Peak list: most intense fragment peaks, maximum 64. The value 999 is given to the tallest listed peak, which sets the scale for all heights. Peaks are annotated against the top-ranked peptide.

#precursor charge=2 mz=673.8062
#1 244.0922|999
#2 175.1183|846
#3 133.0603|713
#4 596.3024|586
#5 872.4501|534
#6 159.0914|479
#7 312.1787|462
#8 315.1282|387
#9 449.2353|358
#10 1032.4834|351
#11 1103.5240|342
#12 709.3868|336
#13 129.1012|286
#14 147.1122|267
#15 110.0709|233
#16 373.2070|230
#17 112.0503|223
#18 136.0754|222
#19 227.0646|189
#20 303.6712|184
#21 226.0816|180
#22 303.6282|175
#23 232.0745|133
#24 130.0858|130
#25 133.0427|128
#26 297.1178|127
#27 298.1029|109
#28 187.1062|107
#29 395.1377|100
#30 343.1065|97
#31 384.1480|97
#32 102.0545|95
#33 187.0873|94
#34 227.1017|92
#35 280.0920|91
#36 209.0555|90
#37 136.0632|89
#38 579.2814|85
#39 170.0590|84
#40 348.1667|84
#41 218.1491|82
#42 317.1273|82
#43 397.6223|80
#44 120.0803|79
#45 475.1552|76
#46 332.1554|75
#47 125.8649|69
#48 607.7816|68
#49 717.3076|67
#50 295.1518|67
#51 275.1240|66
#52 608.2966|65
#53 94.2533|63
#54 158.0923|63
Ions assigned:
- y1 +R, 175.1183
- y2 +H, 312.1787
- y3 +H, 449.2353
- y4 +F, 596.3024
- y5 +I, 709.3868
- y6 +Y, 872.4501
- y7 +C[Carbamidomethyl], 1032.4834
- y8 +A, 1103.5240
- b2 +DQ, 244.0922
- b3 +A, 315.1282
- b4 +C[Carbamidomethyl], 475.1552
- y1-NH3, 158.0923
- y2-NH3, 295.1518
- y4-NH3, 579.2814
- y9-NH3(2+), 607.7816
- b2-H2O, 226.0816
- b2-NH3, 227.0646
- b3-H2O, 297.1178
- b3-NH3, 298.1029
- int AC[Carbamidomethyl], 232.0745
- int HH, 275.1240
- int AC[Carbamidomethyl]Y, 395.1377
- immonium H, 110.0709
- immonium F, 120.0803
- immonium C(cam), 133.0427
- immonium Y, 136.0754
Possible identities: {"DQAC[Carbamidomethyl]YIFHHR": 0.99}
Modified residues: carbamidomethylation on C4; Molecular formula: C59H83N19O16S; Theoretical neutral mass: 1345.5986 Da; Precursor mass error: -0.6 ppm; Bond coverage: 8 of 9; Protein's organism: Homo sapiens; Residues whose order the peaks leave open: D1-Q2

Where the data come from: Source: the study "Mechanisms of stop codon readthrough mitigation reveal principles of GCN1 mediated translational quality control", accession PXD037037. The study covers Caenorhabditis elegans and Homo sapiens. The digesting enzyme was trypsin. Fragmentation: HCD; instrument: Q Exactive HF.